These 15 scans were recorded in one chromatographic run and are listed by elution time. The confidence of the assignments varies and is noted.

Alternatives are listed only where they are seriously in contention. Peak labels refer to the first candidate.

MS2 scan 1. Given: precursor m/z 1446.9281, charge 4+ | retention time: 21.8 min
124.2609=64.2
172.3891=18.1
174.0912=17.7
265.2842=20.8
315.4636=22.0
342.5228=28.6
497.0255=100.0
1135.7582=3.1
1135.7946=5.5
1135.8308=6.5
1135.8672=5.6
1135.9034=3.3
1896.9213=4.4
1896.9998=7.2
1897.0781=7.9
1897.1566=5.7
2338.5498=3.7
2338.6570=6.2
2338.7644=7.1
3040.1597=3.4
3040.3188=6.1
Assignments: none made
Peptide: no peptide assigned

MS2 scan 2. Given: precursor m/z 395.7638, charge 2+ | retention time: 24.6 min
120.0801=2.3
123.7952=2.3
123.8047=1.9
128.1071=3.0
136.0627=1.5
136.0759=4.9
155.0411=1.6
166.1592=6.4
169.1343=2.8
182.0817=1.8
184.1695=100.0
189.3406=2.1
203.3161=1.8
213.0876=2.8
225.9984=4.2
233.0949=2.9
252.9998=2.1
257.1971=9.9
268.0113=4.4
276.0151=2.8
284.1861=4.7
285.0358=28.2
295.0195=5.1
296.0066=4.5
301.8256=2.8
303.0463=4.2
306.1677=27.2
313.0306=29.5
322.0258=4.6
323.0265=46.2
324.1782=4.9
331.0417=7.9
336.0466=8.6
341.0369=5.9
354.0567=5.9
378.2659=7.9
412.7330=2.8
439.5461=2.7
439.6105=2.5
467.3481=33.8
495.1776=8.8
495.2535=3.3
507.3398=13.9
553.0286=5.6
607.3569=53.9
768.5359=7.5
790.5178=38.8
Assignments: none made
Peptide: unassigned

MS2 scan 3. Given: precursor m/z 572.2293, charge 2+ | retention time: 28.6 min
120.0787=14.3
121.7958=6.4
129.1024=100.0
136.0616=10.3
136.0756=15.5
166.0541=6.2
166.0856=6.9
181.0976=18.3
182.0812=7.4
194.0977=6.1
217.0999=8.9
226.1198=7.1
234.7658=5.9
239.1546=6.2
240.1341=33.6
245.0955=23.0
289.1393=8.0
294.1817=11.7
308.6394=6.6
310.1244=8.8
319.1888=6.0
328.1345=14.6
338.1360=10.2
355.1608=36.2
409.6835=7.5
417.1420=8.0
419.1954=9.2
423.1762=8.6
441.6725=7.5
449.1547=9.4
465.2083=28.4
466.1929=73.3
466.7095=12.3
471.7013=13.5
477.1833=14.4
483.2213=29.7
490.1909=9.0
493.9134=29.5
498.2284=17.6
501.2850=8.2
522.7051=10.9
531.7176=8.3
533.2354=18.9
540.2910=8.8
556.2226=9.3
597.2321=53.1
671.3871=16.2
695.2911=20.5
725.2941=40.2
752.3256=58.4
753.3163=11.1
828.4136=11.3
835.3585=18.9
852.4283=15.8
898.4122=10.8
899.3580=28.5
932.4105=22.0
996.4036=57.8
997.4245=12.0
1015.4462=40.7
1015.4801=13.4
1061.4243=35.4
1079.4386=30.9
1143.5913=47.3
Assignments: none made
Peptide: not identified

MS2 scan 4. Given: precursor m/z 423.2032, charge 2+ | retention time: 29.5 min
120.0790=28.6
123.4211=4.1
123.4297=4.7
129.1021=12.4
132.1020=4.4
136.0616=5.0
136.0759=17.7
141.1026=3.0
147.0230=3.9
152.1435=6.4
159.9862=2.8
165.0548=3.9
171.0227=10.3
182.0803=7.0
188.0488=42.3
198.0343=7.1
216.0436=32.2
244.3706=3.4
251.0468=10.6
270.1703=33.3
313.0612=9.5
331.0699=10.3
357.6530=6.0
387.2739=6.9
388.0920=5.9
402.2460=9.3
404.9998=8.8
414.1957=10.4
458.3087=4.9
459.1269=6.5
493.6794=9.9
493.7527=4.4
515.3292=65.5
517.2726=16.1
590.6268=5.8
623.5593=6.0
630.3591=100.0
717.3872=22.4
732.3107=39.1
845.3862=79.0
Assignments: none made
Peptide: not identified

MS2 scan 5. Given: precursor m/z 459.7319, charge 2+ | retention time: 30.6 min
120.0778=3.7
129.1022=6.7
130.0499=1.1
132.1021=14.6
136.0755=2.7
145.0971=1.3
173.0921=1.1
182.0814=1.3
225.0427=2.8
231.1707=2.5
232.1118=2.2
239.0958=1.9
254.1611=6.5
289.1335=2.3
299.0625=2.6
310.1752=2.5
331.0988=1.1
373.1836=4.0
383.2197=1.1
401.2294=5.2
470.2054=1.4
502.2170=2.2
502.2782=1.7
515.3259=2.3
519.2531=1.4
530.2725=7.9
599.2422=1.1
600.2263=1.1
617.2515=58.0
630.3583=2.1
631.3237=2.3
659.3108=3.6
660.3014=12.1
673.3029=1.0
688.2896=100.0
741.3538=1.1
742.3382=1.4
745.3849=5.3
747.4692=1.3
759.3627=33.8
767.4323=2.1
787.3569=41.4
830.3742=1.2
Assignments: y1 132.10; y2 231.17; b3 373.18; b5-H2O 599.24; b5-NH3 600.23; b5 617.25; b6 688.29; a7 759.36; b7 787.36
Peptide: RTDEDAVL
Reliability: probable
Could also be: none

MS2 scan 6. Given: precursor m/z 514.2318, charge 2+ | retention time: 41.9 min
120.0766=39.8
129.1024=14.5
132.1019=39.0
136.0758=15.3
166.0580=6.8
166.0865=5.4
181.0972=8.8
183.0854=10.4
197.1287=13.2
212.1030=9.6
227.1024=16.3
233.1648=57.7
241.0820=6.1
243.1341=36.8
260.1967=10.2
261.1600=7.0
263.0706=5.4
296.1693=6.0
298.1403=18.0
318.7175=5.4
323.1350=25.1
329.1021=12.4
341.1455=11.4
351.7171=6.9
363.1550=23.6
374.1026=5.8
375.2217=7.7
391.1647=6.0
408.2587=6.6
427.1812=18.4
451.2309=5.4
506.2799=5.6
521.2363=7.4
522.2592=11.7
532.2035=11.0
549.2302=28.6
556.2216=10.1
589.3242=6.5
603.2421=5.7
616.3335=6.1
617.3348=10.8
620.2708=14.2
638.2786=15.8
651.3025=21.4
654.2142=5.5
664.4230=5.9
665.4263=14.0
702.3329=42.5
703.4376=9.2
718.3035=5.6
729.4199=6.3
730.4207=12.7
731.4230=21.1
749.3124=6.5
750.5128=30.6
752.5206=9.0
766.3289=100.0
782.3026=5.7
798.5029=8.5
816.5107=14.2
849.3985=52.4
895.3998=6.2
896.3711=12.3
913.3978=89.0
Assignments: y1 132.10; b2 227.10; y2-H2O 243.13; b3-H2O 323.14; b3 341.15; b5-H2O 549.23; b6-H2O 620.27; b6 638.28; b7-H2O 749.31; b8 896.37
Peptide: EPNPEAEEL
Reliability: probable
Could also be: none

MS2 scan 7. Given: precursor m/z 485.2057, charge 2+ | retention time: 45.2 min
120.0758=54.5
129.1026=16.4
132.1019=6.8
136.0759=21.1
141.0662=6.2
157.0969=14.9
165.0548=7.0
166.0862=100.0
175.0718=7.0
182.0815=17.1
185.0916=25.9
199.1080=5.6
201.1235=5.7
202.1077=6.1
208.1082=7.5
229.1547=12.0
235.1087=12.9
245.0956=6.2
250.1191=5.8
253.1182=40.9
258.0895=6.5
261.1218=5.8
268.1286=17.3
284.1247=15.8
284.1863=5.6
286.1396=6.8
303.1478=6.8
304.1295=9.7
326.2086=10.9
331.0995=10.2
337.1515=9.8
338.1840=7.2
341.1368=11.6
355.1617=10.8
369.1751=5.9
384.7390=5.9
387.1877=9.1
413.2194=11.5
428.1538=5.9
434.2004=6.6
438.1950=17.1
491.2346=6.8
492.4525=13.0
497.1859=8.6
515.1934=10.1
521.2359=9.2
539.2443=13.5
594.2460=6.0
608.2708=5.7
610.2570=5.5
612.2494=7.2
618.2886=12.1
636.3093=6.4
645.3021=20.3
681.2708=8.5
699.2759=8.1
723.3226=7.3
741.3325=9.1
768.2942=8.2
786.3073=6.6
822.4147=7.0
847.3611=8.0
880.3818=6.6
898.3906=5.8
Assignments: a2 157.10; y1 166.09; b2 185.09; y2-H2O 235.11; y2 253.12; b3-H2O 268.13; b3 286.14; b7-H2O 612.25; b8-H2O 699.28; b9-H2O 786.31
Peptide: SPTPCSGSSF
Reliability: likely
Could also be: none

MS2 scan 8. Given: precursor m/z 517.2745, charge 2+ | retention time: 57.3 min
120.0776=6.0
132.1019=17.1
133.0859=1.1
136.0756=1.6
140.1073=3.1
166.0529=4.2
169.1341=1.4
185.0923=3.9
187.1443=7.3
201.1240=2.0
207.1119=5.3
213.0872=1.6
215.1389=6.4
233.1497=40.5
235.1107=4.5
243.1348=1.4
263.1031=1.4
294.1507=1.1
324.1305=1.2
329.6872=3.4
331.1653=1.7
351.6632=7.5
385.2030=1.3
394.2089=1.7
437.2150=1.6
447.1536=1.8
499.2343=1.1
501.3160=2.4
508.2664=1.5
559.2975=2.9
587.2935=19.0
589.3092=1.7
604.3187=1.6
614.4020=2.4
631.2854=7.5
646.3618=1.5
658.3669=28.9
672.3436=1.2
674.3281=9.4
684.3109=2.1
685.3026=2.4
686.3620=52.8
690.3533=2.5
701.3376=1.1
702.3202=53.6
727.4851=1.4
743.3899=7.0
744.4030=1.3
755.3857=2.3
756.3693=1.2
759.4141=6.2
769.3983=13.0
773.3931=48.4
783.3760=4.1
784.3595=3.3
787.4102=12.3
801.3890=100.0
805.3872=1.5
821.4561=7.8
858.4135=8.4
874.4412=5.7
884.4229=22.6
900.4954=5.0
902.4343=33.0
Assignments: y1 132.10; a2 185.09; int VT 201.12; b2 213.09; y2-H2O 215.14; y2 233.15; b6^2 351.66; b4-NH3 499.23; precursor-H2O^2 508.27; int PFRDA 587.29; b5 631.29; a6 674.33; b6-H2O 684.31; int PFRDAV 686.36; b6 702.32; a7 773.39; b7-H2O 783.38; b7-NH3 784.36; b7 801.39; y7 821.46; a8 874.44; b8-H2O 884.42; y8-H2O 900.50; b8 902.43
Peptide: DPFRDAVTL
Reliability: probable
Could also be: none

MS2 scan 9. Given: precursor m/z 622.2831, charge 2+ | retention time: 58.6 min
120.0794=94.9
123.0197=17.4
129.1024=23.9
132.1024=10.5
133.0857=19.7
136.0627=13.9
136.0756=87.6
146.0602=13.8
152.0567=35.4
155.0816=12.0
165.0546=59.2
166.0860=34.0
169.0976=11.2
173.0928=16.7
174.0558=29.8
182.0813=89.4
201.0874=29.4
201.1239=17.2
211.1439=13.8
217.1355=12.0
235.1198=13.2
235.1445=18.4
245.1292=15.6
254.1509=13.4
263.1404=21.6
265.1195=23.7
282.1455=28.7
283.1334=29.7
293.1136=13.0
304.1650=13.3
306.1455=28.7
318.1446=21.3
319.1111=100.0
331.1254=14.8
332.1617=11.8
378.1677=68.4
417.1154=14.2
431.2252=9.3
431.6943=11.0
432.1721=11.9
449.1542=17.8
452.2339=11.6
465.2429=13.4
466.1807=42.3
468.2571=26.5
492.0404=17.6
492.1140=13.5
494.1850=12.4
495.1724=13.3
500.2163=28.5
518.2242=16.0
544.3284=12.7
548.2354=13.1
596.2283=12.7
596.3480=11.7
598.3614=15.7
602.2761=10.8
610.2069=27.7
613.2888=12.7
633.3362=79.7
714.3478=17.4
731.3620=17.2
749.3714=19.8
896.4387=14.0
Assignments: none made
Peptide: unknown

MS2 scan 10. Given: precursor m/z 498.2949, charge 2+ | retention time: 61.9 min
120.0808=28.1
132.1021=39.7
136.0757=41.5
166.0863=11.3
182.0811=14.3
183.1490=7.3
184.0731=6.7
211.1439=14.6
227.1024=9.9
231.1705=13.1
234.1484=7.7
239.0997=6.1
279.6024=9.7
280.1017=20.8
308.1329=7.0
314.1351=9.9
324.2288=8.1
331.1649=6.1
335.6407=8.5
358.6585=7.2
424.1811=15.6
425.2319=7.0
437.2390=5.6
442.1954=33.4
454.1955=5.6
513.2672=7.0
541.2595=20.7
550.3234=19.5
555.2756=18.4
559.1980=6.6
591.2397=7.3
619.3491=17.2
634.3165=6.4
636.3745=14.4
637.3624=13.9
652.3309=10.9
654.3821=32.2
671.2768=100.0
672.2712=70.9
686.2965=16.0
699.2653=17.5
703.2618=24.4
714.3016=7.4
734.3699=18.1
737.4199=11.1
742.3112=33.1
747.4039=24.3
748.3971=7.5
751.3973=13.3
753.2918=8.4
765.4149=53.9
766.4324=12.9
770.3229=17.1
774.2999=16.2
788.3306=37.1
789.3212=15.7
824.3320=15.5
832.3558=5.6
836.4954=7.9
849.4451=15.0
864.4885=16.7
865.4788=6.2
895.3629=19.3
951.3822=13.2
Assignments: y1 132.10; a2 183.15; b2 211.14; y2 231.17; int PES 314.14; b3 324.23; int PIPE 437.24; int PESQ 442.20; int PESQV 541.26; b5 550.32; b6-H2O 619.35; b6 637.36; int PIPESQ 652.33; a7 737.42; b7-H2O 747.40; b7 765.41; b8 864.49
Peptide: LPIPESQVI
Reliability: probable
Could also be: none

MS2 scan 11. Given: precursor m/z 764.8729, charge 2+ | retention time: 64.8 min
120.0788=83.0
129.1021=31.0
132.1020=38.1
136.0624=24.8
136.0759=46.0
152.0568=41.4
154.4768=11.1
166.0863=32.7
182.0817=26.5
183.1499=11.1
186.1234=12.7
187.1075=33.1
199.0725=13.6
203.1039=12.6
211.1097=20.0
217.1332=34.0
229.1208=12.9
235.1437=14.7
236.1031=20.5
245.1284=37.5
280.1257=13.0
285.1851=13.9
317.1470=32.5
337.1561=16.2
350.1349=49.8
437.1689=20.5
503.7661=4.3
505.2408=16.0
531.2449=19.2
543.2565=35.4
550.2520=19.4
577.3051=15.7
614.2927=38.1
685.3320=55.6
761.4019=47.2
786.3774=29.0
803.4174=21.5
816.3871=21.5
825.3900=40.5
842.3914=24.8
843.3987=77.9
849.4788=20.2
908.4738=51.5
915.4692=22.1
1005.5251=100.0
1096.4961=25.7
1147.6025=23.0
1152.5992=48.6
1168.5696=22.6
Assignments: none made
Peptide: no reliable match

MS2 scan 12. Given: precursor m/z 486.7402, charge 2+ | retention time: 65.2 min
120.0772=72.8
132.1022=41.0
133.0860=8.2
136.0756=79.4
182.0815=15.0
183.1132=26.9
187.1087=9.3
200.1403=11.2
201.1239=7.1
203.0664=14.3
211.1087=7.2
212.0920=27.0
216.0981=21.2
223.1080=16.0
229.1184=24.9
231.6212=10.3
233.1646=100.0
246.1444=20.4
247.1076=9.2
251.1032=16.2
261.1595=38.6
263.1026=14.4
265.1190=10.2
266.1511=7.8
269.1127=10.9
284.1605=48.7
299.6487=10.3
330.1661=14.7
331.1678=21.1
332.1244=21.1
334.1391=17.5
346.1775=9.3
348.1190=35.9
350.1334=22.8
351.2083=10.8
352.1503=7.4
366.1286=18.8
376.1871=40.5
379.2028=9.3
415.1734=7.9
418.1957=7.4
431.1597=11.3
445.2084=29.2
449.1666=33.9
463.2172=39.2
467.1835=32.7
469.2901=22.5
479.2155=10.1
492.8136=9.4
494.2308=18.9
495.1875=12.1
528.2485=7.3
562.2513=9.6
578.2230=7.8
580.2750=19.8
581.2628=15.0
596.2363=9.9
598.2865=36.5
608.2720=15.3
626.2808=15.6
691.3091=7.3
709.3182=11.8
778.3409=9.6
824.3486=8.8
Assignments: y1 132.10; immonium Y 136.08; y2-NH3 229.12; a2 233.16; y2 246.14; b2 261.16; y3-NH3 330.17; int FDS-H2O 332.12; int SYT-H2O 334.14; int DSY-H2O 348.12; int FDS 350.13; int SYT 352.15; int DSY 366.13; b3 376.19; b4-H2O 445.21; b4 463.22; a5 598.29; b5-H2O 608.27; b5 626.28; b6-H2O 709.32; b7-NH3 824.35
Peptide: LFDSYTNL
Reliability: probable
Could also be: none

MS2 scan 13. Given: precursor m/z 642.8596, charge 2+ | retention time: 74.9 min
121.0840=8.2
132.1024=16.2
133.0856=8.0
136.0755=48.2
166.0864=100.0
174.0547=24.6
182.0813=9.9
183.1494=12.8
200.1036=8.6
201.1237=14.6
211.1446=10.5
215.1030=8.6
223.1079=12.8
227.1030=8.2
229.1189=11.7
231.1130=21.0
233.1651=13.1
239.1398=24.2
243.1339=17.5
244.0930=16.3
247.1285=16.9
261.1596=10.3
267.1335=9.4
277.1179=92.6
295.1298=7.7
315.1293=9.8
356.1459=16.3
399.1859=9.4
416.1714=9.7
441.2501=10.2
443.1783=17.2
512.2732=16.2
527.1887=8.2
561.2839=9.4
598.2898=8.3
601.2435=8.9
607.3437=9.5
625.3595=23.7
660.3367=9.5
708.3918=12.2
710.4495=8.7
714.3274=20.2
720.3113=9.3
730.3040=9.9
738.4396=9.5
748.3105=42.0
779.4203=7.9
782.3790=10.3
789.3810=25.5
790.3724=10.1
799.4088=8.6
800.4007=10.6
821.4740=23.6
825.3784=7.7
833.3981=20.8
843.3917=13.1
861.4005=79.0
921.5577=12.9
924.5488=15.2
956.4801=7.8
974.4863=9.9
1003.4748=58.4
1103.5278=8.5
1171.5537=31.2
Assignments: y1 132.10; a2 183.15; b2 211.14; y2-H2O 229.12; y2 247.13; b5 512.27; b6-H2O 607.34; b6 625.36; a7 710.45; b7 738.44; b8-H2O 821.47
Peptide: IPSVDLLTAQDL
Reliability: probable
Could also be: none

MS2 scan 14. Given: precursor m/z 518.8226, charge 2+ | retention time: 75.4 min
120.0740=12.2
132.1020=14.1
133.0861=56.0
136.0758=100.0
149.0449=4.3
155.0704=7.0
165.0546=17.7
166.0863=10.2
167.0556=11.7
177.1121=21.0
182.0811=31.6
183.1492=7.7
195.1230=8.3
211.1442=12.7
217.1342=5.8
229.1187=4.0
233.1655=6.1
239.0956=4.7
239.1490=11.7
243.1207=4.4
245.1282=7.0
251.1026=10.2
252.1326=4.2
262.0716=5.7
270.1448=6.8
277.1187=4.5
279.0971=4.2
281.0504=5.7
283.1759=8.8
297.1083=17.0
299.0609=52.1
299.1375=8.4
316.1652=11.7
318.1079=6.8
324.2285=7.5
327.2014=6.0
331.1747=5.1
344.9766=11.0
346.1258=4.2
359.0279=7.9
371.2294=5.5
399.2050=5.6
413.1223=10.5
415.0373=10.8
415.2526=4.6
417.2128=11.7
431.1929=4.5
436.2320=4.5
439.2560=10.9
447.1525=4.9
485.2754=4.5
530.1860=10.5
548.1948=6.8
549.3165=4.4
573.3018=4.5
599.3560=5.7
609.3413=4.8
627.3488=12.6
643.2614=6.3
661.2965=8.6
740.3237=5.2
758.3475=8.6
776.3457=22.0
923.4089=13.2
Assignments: none made
Peptide: no reliable match

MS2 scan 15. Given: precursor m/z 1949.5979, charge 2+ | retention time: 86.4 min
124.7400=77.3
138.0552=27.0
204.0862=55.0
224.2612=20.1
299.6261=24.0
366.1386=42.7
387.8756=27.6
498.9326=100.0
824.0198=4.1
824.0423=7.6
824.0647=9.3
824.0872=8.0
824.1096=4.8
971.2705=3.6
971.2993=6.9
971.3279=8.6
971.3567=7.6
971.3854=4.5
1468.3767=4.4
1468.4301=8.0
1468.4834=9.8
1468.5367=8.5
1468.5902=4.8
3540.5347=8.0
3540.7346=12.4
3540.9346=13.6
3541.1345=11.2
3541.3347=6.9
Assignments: none made
Peptide: unidentified

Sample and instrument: Organism(s): Homo sapiens. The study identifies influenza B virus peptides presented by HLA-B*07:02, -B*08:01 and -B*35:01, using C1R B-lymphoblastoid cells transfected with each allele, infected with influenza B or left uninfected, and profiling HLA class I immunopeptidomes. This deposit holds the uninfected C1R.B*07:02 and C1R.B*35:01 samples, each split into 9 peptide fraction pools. Sample conditions: strain: C1R.B*35:01; material: B-lymphoblastoid cells; genotype: transfected with HLA-B*35:01; treatment: uninfected; extract: HLA class I peptides immunopurified with W6/32 antibody; fraction: pool 2. Digestion: none; peptides measured without protease treatment. Instrument: Q Exactive.